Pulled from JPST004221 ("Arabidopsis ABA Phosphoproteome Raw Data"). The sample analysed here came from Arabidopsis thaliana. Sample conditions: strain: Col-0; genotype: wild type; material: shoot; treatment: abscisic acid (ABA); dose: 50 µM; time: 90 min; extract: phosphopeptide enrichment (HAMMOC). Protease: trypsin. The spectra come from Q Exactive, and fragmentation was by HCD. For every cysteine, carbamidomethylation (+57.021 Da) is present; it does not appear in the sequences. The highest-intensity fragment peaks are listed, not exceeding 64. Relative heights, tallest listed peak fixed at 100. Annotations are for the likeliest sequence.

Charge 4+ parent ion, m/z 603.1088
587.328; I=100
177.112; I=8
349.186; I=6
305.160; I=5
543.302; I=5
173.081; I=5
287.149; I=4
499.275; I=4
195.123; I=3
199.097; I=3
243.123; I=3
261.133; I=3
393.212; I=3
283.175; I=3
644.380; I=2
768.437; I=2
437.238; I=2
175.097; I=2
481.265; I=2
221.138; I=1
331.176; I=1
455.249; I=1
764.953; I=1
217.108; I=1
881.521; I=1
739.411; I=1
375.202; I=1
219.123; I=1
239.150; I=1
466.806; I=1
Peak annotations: y7 768.437 | y8 881.521 | y14^2 739.411 | b9^2 466.806 | b13^2 644.380 | b15^2 764.953 | b4-NH3^2 177.112
Best match: LKAGRPIPVPNSGIQISQLGHVK (60%)
Measured neutral mass: 2408.406 Da